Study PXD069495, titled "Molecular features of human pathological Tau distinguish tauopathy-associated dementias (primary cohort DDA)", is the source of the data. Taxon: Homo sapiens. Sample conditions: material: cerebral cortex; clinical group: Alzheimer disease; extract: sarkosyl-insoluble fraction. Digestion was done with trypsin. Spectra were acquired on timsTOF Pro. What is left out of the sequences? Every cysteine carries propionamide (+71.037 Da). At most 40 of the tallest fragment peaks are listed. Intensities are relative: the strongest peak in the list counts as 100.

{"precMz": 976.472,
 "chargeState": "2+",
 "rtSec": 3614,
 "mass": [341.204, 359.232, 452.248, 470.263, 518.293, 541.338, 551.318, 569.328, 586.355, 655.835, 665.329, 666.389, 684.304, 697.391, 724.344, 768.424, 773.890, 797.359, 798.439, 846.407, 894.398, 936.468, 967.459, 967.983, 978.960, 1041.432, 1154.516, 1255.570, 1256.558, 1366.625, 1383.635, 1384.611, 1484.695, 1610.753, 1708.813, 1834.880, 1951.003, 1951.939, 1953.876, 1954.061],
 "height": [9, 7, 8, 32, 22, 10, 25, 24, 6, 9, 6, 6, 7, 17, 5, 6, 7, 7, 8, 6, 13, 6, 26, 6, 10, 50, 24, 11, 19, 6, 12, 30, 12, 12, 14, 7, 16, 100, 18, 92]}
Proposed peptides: {"ELVQVQTLM[Oxidation]DNM[Oxidation]TLER": "firm"}
PTMs: oxidation on M9 and oxidation on M12
Formula: C80H138N22O30S2
Calculated monoisotopic mass: 1950.9391 Da
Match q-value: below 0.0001
From protein: Early endosome antigen 1 (EEA1, Q15075)
Position in protein: 229-244
Organism: Homo sapiens
What each peak is: 452.25 is b4-H2O; 470.26 is b4; 518.29 is y4; 541.34 is a5; 551.32 is b5-H2O; 569.33 is b5; 665.33 is y5; 697.39 is b6; 797.36 is y13-NH3++; 798.44 is b7; 846.41 is y14-H2O++; 894.40 is y7; 967.46 is p-H2O++; 1041.43 is y8; 1154.52 is y9; 1255.57 is y10; 1383.64 is y11; 1610.75 is y13; 1951.94 is p